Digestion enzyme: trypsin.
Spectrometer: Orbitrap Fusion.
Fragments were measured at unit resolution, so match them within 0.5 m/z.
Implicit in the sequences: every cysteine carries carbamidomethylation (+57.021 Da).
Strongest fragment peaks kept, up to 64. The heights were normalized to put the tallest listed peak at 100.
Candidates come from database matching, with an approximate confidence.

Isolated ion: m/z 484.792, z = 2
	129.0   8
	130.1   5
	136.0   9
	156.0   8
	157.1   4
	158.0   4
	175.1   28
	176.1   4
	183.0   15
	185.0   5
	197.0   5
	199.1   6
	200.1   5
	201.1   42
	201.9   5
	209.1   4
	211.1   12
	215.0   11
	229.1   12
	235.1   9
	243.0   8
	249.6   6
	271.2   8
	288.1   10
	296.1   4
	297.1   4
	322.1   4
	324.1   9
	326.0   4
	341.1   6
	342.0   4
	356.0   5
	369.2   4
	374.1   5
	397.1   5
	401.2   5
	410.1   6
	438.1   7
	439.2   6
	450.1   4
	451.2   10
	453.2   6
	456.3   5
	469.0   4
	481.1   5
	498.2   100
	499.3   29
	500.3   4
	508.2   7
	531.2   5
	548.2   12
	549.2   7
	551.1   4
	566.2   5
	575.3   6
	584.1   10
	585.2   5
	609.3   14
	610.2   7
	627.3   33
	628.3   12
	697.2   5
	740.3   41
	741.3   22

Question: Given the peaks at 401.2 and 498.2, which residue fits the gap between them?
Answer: The match is proline (P): gap 97.0, residue mass 97.1.

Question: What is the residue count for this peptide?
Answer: Residues: 8.

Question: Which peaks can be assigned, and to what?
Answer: y1-NH3 = 158.0, y1 = 175.1, a2 = 201.1, b2-H2O = 211.1, b2 = 229.1, y2-NH3 = 271.2, y2 = 288.1, b3-H2O = 324.1, y3 = 401.2, b4-H2O = 453.2, y4 = 498.2, y4 iso1 = 499.3, y5-H2O = 609.3, y5 = 627.3, y5 iso1 = 628.3, y6 = 740.3, y6 iso1 = 741.3

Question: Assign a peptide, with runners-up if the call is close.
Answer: EVIEPLLR (0.99)

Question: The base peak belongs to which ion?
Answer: The annotation at m/z 498.2 is y4, which stands for the last 4 residues (PLLR), charge 1+.

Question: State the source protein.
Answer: Uncharacterized protein (Tery_1364, Q115Z8), residues 170 to 177.

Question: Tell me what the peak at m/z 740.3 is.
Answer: Assignment for m/z 740.3: y6, i.e. the last 6 residues (IEPLLR), charge 1+.